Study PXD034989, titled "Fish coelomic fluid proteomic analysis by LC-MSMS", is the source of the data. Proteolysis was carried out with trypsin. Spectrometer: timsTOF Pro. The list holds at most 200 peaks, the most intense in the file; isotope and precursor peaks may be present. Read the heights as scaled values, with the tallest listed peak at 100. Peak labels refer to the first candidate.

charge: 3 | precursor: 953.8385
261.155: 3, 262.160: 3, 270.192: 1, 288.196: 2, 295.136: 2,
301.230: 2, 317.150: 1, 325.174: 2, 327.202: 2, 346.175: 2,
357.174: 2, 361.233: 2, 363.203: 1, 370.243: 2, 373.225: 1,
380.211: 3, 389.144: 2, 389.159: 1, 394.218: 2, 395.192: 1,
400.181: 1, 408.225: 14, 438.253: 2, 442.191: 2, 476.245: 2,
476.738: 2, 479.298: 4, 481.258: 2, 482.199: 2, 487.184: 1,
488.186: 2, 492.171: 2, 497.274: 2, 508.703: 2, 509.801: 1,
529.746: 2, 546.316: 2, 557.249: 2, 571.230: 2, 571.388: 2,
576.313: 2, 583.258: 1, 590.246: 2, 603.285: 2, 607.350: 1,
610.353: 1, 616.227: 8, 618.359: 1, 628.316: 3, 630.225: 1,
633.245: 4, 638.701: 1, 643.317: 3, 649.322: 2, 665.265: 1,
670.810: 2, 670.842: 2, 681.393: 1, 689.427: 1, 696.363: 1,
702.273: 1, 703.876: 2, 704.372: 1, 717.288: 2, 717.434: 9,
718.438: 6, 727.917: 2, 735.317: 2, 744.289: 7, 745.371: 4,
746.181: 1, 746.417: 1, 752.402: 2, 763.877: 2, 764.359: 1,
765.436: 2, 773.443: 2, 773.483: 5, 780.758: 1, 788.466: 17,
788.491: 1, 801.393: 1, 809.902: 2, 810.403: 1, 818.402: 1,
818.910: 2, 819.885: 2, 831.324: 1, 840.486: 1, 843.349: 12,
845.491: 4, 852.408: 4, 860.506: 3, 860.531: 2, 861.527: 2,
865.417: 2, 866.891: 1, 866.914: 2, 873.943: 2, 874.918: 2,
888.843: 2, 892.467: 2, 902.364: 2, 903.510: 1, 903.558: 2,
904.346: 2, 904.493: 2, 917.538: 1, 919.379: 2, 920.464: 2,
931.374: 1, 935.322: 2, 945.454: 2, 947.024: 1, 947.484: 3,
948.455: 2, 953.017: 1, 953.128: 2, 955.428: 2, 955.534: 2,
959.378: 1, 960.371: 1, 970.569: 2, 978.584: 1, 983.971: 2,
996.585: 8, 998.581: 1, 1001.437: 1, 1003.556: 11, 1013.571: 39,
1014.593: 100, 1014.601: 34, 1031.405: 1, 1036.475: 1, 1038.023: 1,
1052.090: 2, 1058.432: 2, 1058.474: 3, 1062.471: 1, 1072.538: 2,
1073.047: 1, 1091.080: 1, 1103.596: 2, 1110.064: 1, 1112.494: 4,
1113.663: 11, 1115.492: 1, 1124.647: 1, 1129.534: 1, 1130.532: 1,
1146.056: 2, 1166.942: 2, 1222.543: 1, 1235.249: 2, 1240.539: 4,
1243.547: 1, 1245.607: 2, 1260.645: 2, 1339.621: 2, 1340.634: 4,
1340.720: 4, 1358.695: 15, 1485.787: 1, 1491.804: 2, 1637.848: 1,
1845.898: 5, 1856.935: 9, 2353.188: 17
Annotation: [(571.39, "y5"), (773.48, "y7"), (860.53, "y8"), (917.54, "y9"), (1014.59, "y10"), (1113.66, "y11"), (1856.94, "y17"), (2353.19, "y23"), (261.16, "b2"), (408.23, "b3"), (717.43, "b6"), (788.47, "b7"), (845.49, "b8"), (1003.56, "b10"), (1358.70, "b13"), (1845.90, "b17"), (270.19, "y2-H2O"), (370.24, "y3-NH3"), (996.59, "y10-H2O"), (920.46, "y17-NH3^2"), (357.17, "internal EQV"), (487.18, "internal PEEM"), (616.23, "internal PEEME"), (718.44, "b6 M+1"), (861.53, "y8 M+1")]
ID: IFFVPLAGGTPEEMEQVPGSTTAIVLR (0.99)
PTMs: none
Precursor mass error: +1.7 ppm
Share of listed intensity explained: 43%
Bonds covered: 14 of 26
Stretches of unproven order: I1-F2, P5-L6, G9-T10, P11-E13, M14-Q16, A23-R27